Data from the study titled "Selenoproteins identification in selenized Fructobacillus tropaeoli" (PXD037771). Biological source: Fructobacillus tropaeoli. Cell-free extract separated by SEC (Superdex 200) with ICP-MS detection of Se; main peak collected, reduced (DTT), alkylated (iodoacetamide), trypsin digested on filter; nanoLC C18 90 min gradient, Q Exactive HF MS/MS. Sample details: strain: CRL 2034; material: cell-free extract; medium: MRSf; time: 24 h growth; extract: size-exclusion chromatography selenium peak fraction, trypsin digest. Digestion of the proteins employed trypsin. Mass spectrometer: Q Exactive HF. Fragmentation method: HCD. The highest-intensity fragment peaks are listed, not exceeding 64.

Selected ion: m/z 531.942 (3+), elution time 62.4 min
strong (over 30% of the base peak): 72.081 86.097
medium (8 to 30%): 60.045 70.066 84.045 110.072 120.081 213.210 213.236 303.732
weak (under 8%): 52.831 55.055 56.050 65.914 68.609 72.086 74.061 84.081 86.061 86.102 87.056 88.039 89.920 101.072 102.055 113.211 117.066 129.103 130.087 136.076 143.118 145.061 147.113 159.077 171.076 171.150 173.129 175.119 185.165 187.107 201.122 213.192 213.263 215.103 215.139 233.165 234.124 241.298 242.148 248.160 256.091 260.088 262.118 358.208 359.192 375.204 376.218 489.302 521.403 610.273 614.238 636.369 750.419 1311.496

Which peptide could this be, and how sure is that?
* SGDVDASLVNFIQTK, high

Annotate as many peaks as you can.
ion	m/z
y1	147.113
y1(2+)	74.061
y2	248.160
y3	376.218
y4	489.302
y5	636.369
y6	750.419
b2	145.061
b3	260.088
y1-18	129.103
y1-17	130.087
y3-18	358.208
y3-17	359.192
b7-18	614.238
a1	60.045
a2	117.066
internal AS	159.077
internal SL-28	173.129
internal DV-28	187.107
internal SL	201.122
internal DV	215.103
internal NF-28	234.124
internal IQ	242.148
internal NF	262.118
internal NFI	375.204
imm V	72.081
imm Q-17	84.045
imm K-17	84.081
imm L/I	86.097
imm N	87.056
imm D	88.039
imm Q	101.072
imm F	120.081

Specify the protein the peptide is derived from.
Acetate kinase (ackA, A0A3F3GYV1), residues 256 to 270.

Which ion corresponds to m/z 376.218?
Assignment for m/z 376.218: y3, i.e. the last 3 residues (QTK), charge 1+.